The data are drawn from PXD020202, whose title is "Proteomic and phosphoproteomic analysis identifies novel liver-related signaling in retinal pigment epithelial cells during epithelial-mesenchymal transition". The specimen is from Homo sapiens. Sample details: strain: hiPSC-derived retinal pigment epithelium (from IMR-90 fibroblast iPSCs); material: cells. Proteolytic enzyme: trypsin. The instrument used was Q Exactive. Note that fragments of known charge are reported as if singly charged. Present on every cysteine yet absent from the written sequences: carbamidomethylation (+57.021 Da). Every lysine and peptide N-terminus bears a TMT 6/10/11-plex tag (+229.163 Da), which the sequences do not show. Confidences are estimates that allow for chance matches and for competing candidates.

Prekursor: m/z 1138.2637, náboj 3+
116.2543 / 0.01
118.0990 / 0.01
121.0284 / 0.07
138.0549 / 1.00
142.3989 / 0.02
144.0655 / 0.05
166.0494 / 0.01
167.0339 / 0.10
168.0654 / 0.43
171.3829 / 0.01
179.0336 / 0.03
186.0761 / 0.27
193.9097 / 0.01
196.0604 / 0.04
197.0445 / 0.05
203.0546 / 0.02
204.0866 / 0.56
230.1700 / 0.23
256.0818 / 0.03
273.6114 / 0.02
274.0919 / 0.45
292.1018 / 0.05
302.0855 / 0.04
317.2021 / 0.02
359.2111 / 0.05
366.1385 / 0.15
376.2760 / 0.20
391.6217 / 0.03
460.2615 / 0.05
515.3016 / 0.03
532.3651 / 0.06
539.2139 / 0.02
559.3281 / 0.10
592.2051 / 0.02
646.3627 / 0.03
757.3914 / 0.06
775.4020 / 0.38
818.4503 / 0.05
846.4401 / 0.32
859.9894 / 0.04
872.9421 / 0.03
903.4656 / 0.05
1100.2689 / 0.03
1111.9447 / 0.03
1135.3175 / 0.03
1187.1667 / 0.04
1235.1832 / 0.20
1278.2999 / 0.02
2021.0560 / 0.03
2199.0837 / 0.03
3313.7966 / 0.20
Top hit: ETVSEAPPLLFS(+79.97)DEEEKEAQLGVK
Posterior probability: 0.90
Mods: phosphorylation on S12
Chemical formula: C140[13C]12H246N30[15N]3O52P
Theoretical neutral mass: 3411.7671 Da
Error: +0.6 ppm
Backbone bonds with an ion: 8 of 23
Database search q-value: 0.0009
Order not fixed by the main ion series: P7-L21, G22-V23
Fragment assignments: 775.4020 -> b5, 846.4401 -> b6, 230.1700 -> intact tag, 376.2760 -> y1, 1235.1832 -> y18-98^2, 559.3281 -> b3, 532.3651 -> y3, 757.3914 -> b5-18, 359.2111 -> b1, 818.4503 -> a6, 460.2615 -> b2, 646.3627 -> b4